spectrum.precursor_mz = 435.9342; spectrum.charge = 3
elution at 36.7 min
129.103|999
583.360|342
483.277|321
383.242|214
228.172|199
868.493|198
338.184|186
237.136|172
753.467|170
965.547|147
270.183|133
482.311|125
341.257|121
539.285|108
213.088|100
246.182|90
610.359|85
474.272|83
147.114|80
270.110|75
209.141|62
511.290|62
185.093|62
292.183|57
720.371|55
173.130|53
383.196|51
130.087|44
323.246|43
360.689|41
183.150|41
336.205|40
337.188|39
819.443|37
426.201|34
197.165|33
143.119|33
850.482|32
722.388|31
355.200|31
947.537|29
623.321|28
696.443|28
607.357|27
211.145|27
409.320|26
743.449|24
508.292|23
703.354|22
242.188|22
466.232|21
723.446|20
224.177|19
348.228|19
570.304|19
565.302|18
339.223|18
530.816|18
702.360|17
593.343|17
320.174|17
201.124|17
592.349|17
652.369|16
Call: VKIPDGLTVHVK, secure, 99%
Modifications: none; Theoretical neutral mass: 1304.7816 Da; Precursor mass error: -0.7 ppm; Cleavages seen: 10 of 11; From protein: Large ribosomal subunit protein uL6 (LOC113497792, A0A7E5VYY3); Position in protein: 10-21; Precursor neutral mass: 1304.781 Da; Residues the ladder does not order: V1-K2
Explained peaks:
129.103|999 [y1-18]
583.360|342 [y5]
483.277|321 [y9^2+]
383.242|214 [y3]
228.172|199 [b2]
868.493|198 [y8]
338.184|186 [int. TVH]
237.136|172 [int. VH]
753.467|170 [y7]
965.547|147 [y9]
270.183|133 [?]
482.311|125 [y4]
341.257|121 [b3]
539.285|108 [?]
213.088|100 [int. PD]
246.182|90 [y2]
610.359|85 [b6]
474.272|83 [y9-18^2+]
147.114|80 [y1]
270.110|75 [int. PDG]
209.141|62 [int. VH-28]
511.290|62 [?]
185.093|62 [int. PD-28]
292.183|57 [y5^2+]
720.371|55 [?]
173.130|53 [int. TV-28]
383.196|51 [int. IPDG]
130.087|44 [y1-17]
323.246|43 [b3-18]
360.689|41 [?]
183.150|41 [?]
336.205|40 [int. VHV]
337.188|39 [?]
819.443|37 [?]
426.201|34 [?]
197.165|33 [?]
143.119|33 [?]
850.482|32 [y8-18]
722.388|31 [?]
355.200|31 [?]
947.537|29 [y9-18]
623.321|28 [?]
696.443|28 [y6]
607.357|27 [?]
211.145|27 [b2-17]
409.320|26 [?]
743.449|24 [?]
508.292|23 [?]
703.354|22 [?]
242.188|22 [int. KI]
466.232|21 [?]
723.446|20 [b7]
224.177|19 [?]
348.228|19 [?]
570.304|19 [?]
565.302|18 [?]
339.223|18 [?]
530.816|18 [b10^2+]
702.360|17 [?]
593.343|17 [?]
320.174|17 [int. TVH-18]
201.124|17 [int. TV]
592.349|17 [b6-18]
652.369|16 [?]

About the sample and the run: Material from Trichoplusia ni was analysed. The sample: strain: High Five cells; material: purified recombinant human UBR4/KCMF1/CALM1 complex with copurified insect proteins; extract: HisTrap affinity and size-exclusion purification. Proteins were proteolysed with trypsin. Data were collected with HCD fragmentation on Orbitrap Exploris 480.